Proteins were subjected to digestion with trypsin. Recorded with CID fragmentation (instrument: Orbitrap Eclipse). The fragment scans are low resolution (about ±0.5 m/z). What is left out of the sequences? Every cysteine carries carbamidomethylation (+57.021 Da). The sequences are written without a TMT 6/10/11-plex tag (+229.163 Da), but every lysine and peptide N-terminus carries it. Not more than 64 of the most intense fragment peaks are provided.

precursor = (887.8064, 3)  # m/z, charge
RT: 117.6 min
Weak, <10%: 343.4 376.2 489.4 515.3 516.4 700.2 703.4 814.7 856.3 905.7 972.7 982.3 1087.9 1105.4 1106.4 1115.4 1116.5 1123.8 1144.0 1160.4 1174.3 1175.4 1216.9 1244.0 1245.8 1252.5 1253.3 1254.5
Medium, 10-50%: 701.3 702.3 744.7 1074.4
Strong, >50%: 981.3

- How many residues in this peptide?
  The peptide is 19 residues long.

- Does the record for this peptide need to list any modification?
  Negative.

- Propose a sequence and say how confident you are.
  1) LGDADPNFDRLIAECQQLK (prob. 99%)

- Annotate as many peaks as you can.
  [(376.2, "y1"), (515.3, "b3"), (516.4, "b3 13C"), (701.3, "b5"), (702.3, "b5 13C"), (744.7, "y10^2"), (905.7, "y5"), (981.3, "y14^2"), (1074.4, "y16^2"), (1144.0, "b18^2"), (1160.4, "y18^2"), (1174.3, "b9"), (1175.4, "b9 13C")]